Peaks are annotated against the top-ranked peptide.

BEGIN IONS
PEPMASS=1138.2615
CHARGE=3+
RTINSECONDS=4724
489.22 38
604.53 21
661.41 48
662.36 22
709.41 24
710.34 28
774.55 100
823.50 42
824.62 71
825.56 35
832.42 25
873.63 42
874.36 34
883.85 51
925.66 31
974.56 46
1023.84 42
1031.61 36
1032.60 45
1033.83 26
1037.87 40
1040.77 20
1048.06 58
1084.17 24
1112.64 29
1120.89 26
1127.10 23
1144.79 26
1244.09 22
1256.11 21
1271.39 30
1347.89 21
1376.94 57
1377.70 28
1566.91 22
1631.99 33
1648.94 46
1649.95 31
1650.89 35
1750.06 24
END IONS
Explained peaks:
mz,ion
489.22,y4
604.53,y5
661.41,y6
662.36,y6 13C
774.55,y7
823.50,b8
832.42,b16²⁺
873.63,y8
974.56,y9
1031.61,y10
1144.79,y11
1376.94,b26²⁺
1648.94,y15
1649.95,y15 13C
1750.06,y16
ID: KANPGLLEPLMAVEVTTPEDYLGTVIGDLNSR
Estimated confidence: 45%
Next best: KANPGLLEPLMAVEVTTPEDYLGTVIGDINSR [45%]
Mass alone cannot separate the I and L versions.
Precursor neutral mass: 3411.763 Da

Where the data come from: Sample: Cutibacterium granulosum DSM 20700. Protease for the digest: trypsin. Acquired on Orbitrap Fusion Lumos with CID. The fragment scans are low resolution (about ±0.5 m/z).